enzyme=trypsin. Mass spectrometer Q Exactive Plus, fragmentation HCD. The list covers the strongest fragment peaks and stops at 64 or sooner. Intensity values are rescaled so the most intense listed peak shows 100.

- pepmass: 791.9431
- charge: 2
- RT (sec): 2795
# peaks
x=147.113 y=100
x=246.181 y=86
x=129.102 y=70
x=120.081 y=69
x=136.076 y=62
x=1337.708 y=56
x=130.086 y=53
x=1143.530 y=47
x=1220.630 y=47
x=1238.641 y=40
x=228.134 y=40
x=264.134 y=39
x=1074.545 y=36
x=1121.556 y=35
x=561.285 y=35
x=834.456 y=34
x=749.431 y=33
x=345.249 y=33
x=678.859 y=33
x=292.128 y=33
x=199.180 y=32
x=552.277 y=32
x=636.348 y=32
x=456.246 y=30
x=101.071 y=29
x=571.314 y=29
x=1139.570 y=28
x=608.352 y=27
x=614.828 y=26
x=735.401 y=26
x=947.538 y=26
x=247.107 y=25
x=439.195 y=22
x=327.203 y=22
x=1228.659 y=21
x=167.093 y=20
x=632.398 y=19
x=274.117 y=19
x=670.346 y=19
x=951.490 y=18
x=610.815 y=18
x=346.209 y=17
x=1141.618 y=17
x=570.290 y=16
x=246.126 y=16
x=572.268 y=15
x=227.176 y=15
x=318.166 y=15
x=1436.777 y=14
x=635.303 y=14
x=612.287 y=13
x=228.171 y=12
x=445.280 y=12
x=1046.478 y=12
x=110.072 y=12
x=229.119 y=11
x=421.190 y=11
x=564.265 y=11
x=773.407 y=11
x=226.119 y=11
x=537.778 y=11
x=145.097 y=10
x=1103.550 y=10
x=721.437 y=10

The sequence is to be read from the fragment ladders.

The precursor at m/z 791.9431, charge 2+, has a neutral mass of 1581.872 Da.

The y series is read from the C-terminus and starts from water plus a proton (19.018):
y1 147.113: +128.095 = K
y2 246.181: +99.068 = V
y3 345.249: +99.068 = V
y 632.398: +287.149 = possibly M + R (order not shown)
y 834.456: +202.058 = possibly A + M, or D + S (order not shown)
y 947.538: +113.082 = L/I
y 1141.618: +194.080 = H(+57.02)
y 1228.659: +87.041 = S
Remaining mass between the last y ion and MH+: 354.22 = a stretch that the mass alone does not identify

b series from the N-terminal end, starting value H+ (1.007):
b2 227.176: +226.169 = possibly L/I + L/I
b 636.348: +409.172 = a stretch that the mass alone does not identify
b 749.431: +113.083 = L/I
b 951.490: +202.059 = possibly A + M, or D + S (order not shown)
b 1139.570: +188.080 = possibly G + M, or S + T (order not shown)
b 1238.641: +99.071 = V
b 1337.708: +99.067 = V
b 1436.777: +99.069 = V
The gap from the last b ion to the whole peptide (MH+, less water) is 128.09, which corresponds to K

Joining the ladders at b 227.176 and y 1228.659: 128.05 = Q

What the steps support is [226.169]QSH[+57.0215]L[202.059][188.080]VVVK; they leave the rest open. L is written for L/I.

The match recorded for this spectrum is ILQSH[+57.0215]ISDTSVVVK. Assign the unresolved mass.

226.169 = IL (calculated 226.168)
202.059 = SD (calculated 202.059)
188.080 = TS (calculated 188.080)
Total: 1581.873 Da calculated, 1581.872 Da from the precursor.

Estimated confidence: 0.90
Fragment ions:
ion	m/z
y1 +K	147.11
y2 +V	246.18
y3 +V	345.25
y6 +TSV	632.40
y8 +SD	834.46
y9 +I	947.54
y10 +H[+57.0215]	1141.62
y10++	571.31
y11 +S	1228.66
y11++	614.83
y12++ +Q	678.86
y13++ +L	735.40
b2 +IL	227.18
b5 +QSH[+57.0215]	636.35
b6 +I	749.43
b8 +SD	951.49
b10 +TS	1139.57
b10++	570.29
b11 +V	1238.64
b12 +V	1337.71
b13 +V	1436.78
y1-H2O	129.10
y1-NH3	130.09
y2-H2O	228.17
y12-NH3++	670.35
b10-H2O	1121.56
b10-H2O++	561.29
b11-H2O	1220.63
b11-H2O++	610.82
a2	199.18
a5	608.35
a6	721.44
imm(Q)	101.07
imm(H)	110.07